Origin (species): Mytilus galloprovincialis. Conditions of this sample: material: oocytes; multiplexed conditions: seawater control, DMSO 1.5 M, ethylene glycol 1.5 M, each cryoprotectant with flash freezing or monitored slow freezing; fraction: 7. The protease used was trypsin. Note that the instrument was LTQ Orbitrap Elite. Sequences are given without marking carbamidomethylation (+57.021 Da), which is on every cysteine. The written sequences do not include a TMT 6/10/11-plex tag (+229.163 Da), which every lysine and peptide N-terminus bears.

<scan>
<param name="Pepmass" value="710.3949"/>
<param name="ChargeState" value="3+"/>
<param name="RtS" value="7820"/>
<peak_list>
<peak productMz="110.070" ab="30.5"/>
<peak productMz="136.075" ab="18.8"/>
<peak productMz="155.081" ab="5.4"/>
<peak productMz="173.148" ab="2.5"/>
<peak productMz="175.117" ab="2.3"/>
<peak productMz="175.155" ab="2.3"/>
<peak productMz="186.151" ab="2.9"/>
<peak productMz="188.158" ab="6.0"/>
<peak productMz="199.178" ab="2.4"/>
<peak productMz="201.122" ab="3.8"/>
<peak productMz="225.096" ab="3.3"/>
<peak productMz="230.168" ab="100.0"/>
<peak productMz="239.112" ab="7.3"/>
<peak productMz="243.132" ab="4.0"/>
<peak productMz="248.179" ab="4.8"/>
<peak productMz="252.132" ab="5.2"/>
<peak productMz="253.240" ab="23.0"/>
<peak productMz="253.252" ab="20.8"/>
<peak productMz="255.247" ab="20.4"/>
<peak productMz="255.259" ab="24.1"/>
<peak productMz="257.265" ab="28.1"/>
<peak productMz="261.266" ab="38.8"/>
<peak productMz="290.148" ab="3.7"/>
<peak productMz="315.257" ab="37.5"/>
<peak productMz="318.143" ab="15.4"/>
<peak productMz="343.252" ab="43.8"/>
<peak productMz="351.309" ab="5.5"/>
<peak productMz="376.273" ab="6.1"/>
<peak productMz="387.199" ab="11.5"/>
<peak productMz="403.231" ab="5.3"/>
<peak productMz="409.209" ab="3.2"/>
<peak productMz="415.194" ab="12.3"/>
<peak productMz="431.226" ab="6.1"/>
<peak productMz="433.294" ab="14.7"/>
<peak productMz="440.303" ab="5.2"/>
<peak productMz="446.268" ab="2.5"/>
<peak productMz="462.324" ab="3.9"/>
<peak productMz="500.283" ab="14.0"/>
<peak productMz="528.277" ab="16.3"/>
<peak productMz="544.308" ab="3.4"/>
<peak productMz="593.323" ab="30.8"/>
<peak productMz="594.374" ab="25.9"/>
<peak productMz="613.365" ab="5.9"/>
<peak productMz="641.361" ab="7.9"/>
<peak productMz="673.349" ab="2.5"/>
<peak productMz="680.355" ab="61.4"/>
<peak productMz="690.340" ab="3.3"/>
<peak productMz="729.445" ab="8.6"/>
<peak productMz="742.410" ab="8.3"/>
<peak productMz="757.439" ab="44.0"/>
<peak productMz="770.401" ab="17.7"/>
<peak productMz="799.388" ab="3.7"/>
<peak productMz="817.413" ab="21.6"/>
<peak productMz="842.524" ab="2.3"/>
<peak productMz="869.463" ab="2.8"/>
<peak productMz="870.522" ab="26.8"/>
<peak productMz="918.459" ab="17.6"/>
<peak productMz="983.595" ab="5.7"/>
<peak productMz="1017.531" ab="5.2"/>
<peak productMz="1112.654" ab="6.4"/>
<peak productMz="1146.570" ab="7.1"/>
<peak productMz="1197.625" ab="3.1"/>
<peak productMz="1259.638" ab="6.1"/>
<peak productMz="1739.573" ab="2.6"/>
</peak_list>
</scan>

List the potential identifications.
IPPGYLLEVTHSCGK (0.99)

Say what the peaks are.
mz,ion
110.070,imm. H
136.075,imm. Y
155.081,internal PG
201.122,internal VT
225.096,internal HS
230.168,intact tag
239.112,internal TH
243.132,internal LE
252.132,internal PPG
315.257,a1
318.143,internal PGY
343.252,b1
376.273,y1
409.209,y5++
415.194,internal PPGY
431.226,internal PGYL
433.294,y2
440.303,b2
528.277,internal PPGYL
544.308,internal PGYLL
593.323,y3
594.374,b4
641.361,internal PPGYLL
673.349,internal PGYLLE
680.355,y4
729.445,a5
757.439,b5
817.413,y5
842.524,a6
870.522,b6
918.459,y6
1017.531,y7
1112.654,b8
1146.570,y8